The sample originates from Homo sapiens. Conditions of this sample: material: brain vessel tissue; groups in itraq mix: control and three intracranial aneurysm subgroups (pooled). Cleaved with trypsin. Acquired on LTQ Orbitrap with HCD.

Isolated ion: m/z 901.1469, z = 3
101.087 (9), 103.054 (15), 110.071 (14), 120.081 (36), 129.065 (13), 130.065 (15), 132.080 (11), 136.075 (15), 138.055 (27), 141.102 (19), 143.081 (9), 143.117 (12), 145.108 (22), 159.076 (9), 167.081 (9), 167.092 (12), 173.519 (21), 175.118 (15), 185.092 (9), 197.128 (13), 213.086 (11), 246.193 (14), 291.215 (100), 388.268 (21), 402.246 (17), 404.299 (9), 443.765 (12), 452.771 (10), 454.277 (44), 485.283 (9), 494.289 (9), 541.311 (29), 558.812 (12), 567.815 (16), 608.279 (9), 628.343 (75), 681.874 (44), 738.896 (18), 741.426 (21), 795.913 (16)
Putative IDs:
- [+144.1021]-SK[+144.1021]E[+57.0215]LTTEIDNNIEQISSYK[+144.1021], 0.70
- none of these, 0.30
Measured neutral mass: 2700.419 Da
Peak identities: imm Y at 136.08, whole tag at 145.11, y1 at 291.22, b4(2+) at 402.25, b5-H2O(2+) at 443.77, b5(2+) at 452.77, y2 at 454.28, b6-H2O(2+) at 494.29, y3 at 541.31, b7-H2O(2+) at 558.81, b7(2+) at 567.82, y4 at 628.34, b9(2+) at 681.87, b10(2+) at 738.90, y5 at 741.43, b11(2+) at 795.91